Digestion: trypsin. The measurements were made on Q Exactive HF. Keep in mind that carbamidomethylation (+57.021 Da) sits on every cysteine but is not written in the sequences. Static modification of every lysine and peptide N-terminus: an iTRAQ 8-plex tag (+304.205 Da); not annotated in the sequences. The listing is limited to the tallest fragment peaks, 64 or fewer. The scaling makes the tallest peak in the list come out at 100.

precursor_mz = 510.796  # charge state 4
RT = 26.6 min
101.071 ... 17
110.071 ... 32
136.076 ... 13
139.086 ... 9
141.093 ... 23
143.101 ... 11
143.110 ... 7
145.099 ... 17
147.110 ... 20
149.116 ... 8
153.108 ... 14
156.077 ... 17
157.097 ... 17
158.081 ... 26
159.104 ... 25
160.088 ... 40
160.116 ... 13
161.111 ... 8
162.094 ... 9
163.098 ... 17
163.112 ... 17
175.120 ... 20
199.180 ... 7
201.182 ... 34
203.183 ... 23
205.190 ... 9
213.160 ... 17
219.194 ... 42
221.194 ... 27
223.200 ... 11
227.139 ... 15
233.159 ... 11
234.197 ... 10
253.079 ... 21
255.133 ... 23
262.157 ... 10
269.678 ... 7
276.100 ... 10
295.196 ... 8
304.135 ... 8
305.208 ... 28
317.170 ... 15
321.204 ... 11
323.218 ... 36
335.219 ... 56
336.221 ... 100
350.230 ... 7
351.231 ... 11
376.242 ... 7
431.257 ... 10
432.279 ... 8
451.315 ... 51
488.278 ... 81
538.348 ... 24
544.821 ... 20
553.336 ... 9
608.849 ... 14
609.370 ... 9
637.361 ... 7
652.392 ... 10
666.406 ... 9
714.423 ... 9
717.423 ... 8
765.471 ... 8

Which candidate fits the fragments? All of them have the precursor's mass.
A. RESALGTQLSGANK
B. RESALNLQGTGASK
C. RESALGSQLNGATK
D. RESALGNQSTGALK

Option: B; peptide: RESALNLQGTGASK. A count of matched b and y ions gives 2 for A, 9 for B, 2 for C and 2 for D.

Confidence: 99%
Interpreted peaks: 488.278 b6 2+; 451.315 y1; 538.348 y2; 544.821 b7 2+; 101.071 immonium Q; 608.849 b8 2+; 431.257 b5 2+; 666.406 y4; 637.361 b9 2+; 269.678 y2 2+